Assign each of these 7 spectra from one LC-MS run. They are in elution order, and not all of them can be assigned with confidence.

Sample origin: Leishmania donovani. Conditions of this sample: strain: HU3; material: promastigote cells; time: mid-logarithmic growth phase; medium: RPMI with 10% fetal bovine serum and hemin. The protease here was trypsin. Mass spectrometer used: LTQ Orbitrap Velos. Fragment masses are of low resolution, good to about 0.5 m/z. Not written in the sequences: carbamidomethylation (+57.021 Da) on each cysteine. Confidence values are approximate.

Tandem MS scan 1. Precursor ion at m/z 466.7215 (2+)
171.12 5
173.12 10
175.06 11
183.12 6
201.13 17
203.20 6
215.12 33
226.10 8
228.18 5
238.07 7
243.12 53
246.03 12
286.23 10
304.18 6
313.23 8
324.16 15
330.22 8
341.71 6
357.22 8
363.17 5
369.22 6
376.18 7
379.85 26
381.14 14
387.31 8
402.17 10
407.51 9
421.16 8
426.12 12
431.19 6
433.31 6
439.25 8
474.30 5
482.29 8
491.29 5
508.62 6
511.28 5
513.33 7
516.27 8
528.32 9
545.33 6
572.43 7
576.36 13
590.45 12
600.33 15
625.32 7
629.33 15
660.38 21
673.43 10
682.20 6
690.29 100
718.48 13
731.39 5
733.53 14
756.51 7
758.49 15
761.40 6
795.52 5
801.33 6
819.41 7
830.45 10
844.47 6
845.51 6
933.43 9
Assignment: IENE[Methyl]EER
Match confidence: 80%
Not ruled out: IENEE[Methyl]ER (confidence 10%)
Ion assignments (best match): [(175.06, "y1"), (215.12, "a2"), (243.12, "b2"), (286.23, "y2-H2O"), (304.18, "y2"), (357.22, "b3"), (433.31, "y3"), (482.29, "b4-H2O"), (576.36, "y4"), (629.33, "b5"), (690.29, "y5"), (758.49, "b6"), (801.33, "y6-H2O"), (819.41, "y6")]

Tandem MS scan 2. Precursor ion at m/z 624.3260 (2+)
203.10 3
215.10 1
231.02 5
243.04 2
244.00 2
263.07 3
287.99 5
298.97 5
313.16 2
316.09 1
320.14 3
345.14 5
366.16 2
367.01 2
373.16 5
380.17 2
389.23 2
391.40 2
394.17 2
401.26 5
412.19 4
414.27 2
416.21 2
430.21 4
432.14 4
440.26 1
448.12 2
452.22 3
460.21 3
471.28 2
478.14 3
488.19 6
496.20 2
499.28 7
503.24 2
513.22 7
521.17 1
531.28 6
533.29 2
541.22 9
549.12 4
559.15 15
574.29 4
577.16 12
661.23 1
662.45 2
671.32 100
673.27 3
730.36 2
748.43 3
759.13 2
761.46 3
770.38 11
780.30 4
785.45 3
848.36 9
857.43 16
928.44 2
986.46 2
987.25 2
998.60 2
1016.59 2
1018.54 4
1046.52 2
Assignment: FN[Deamidated]GASVPASAIGR
Match confidence: 95%
Ion assignments: [(263.07, "b2"), (320.14, "b3"), (345.14, "y3"), (373.16, "b4-H2O"), (416.21, "y4"), (460.21, "b5-H2O"), (478.14, "b5"), (503.24, "y5"), (559.15, "b6-H2O"), (574.29, "y6"), (577.16, "b6"), (671.32, "y7"), (770.38, "y8"), (857.43, "y9")]

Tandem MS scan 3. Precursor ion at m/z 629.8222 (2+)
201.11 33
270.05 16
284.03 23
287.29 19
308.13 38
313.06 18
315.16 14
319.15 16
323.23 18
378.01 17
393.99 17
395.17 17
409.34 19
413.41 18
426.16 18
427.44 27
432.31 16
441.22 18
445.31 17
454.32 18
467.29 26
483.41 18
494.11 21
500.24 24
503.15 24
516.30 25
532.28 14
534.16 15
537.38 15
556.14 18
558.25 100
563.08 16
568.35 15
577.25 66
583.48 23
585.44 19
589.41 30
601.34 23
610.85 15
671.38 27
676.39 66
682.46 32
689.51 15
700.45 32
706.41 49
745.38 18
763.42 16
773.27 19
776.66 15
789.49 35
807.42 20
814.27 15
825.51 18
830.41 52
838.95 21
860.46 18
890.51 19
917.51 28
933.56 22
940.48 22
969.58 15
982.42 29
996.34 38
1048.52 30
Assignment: LPDGSLVE[Methyl]DGSR
Match confidence: 90%
Ion assignments: [(308.13, "b3-H2O"), (319.15, "y3"), (467.29, "y9++"), (577.25, "y5"), (583.48, "b6"), (676.39, "y6"), (682.46, "b7"), (789.49, "y7"), (807.42, "b8-H2O"), (825.51, "b8"), (933.56, "y9"), (940.48, "b9"), (969.58, "a10"), (1048.52, "y10")]

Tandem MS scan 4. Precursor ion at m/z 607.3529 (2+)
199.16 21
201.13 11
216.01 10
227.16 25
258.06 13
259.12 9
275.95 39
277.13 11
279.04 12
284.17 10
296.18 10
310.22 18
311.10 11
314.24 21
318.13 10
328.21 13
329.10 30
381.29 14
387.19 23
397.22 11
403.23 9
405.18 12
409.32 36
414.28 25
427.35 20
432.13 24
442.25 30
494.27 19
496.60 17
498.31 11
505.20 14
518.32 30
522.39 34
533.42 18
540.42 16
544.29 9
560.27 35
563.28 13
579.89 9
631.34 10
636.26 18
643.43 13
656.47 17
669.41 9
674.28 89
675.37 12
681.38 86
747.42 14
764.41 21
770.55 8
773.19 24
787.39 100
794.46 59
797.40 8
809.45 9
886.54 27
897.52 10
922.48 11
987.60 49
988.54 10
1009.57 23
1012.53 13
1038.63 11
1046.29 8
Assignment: ILTVLNQNE[Methyl]R
Match confidence: 90%
Ion assignments: [(199.16, "a2"), (227.16, "b2"), (310.22, "b3-H2O"), (318.13, "y2"), (328.21, "b3"), (409.32, "b4-H2O"), (427.35, "b4"), (432.13, "y3"), (494.27, "y8++"), (522.39, "b5-H2O"), (540.42, "b5"), (560.27, "y4"), (674.28, "y5"), (675.37, "y5 iso1"), (764.41, "b7-H2O"), (787.39, "y6"), (886.54, "y7"), (987.60, "y8"), (988.54, "y8 iso1")]

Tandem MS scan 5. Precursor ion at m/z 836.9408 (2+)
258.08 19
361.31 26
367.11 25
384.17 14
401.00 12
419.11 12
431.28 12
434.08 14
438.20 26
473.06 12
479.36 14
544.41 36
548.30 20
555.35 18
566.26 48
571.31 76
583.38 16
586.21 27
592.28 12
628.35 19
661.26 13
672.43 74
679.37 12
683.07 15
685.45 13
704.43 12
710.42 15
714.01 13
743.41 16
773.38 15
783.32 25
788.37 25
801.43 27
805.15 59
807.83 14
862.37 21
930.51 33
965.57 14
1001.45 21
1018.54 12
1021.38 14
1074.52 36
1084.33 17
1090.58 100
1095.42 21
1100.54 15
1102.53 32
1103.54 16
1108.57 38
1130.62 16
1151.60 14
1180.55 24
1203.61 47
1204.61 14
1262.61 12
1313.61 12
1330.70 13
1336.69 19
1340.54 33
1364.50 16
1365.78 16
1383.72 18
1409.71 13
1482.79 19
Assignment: VLEQLCEQ[Deamidated]TPVLSR
Match confidence: 90%
Ion assignments: [(555.35, "a5"), (566.26, "b5-NH3"), (571.31, "y5"), (583.38, "b5"), (672.43, "y6"), (743.41, "b6"), (801.43, "y7"), (930.51, "y8"), (1001.45, "b8"), (1090.58, "y9"), (1102.53, "b9"), (1103.54, "b9 iso1"), (1203.61, "y10"), (1204.61, "y10 iso1"), (1383.72, "a12")]

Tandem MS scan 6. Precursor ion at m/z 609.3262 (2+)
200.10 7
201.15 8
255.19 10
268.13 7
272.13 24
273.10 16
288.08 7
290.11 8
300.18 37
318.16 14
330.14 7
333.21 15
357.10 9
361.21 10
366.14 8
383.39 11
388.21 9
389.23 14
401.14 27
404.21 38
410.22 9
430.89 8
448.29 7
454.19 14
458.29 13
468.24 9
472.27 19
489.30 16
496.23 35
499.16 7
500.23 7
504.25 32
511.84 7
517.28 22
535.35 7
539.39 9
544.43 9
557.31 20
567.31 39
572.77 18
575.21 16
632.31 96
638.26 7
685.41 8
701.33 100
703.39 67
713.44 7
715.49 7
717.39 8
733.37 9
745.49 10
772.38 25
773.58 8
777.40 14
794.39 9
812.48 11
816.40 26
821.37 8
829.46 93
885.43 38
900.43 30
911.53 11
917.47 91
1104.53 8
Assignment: WLTIAGAVDDR as its M+1 isotope
Match confidence: 99%
Ion assignments: [(272.13, "a2 or y2-H2O"), (288.08, "y5++"), (290.11, "y2"), (300.18, "b2"), (388.21, "y3-NH3"), (401.14, "b3"), (496.23, "b4-H2O"), (504.25, "y4"), (557.31, "y5-H2O or a5"), (567.31, "b5-H2O"), (575.21, "y5"), (632.31, "y6"), (685.41, "a7 or y7-H2O"), (703.39, "y7"), (713.44, "b7"), (794.39, "b8-H2O"), (812.48, "b8"), (816.40, "y8"), (900.43, "y9-NH3"), (917.47, "y9")]

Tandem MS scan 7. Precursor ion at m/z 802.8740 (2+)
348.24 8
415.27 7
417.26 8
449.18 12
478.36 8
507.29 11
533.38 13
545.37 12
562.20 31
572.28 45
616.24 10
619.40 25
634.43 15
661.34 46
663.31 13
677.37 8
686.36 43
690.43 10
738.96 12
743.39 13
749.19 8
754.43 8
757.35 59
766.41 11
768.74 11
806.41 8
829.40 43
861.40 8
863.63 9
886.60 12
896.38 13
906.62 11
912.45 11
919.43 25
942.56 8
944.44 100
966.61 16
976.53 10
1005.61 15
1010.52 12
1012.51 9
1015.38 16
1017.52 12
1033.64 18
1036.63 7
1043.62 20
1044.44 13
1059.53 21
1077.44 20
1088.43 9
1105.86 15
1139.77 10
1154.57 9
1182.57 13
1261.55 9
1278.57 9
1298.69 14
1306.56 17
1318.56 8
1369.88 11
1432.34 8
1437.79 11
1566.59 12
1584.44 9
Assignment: DALDFVDE[Methyl]NPNADR
Match confidence: 40%
Ion assignments: [(562.20, "b5"), (572.28, "y5"), (661.34, "b6"), (686.36, "y6"), (829.40, "y7"), (919.43, "b8"), (944.44, "y8"), (1015.38, "b9-H2O"), (1043.62, "y9"), (1044.44, "y9 iso1")]